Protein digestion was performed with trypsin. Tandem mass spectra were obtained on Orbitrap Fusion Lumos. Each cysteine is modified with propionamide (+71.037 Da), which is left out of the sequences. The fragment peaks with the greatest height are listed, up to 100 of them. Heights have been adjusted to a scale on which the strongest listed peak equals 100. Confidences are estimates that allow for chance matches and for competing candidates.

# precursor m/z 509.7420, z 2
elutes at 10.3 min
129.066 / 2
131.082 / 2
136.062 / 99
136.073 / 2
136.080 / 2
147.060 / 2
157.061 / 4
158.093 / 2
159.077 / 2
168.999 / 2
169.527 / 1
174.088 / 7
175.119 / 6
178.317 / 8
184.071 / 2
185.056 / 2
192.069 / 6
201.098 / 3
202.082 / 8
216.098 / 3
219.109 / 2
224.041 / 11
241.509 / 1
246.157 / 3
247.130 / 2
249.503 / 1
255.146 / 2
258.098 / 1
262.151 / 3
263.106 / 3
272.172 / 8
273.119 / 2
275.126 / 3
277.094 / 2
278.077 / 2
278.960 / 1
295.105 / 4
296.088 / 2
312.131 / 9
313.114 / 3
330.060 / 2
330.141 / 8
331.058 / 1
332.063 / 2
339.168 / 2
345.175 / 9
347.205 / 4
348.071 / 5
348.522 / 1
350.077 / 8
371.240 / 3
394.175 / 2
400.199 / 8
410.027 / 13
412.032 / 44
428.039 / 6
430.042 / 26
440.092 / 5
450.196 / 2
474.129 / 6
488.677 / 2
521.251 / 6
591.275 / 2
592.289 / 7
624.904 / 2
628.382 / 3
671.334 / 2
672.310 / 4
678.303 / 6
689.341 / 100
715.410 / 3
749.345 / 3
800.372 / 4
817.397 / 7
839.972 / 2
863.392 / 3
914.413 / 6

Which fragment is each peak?
158.093 → y1-NH3+
174.088 → a2+
175.119 → y1+
184.071 → b2-H2O+
185.056 → b2-NH3+
202.082 → b2+
246.157 → y2+
312.131 → b3-H2O+
313.114 → b3-NH3+
330.141 → b3+
345.175 → y6++
347.205 → y3+
400.199 → y7-H2O++
521.251 → y4+
592.289 → y5+
671.334 → y6-H2O+
672.310 → y6-NH3+
689.341 → y6+
800.372 → y7-NH3+
817.397 → y7+

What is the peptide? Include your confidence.
NSQPACTAR
Confidence: 99%

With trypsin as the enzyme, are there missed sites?
No missed cleavages.

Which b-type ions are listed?
b2 and b3.

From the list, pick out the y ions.
y1, y2, y3, y4, y5, y6 and y7.

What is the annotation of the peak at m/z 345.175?
m/z 345.175 is identified as y6++, representing the last 6 residues (PACTAR), charge 2+.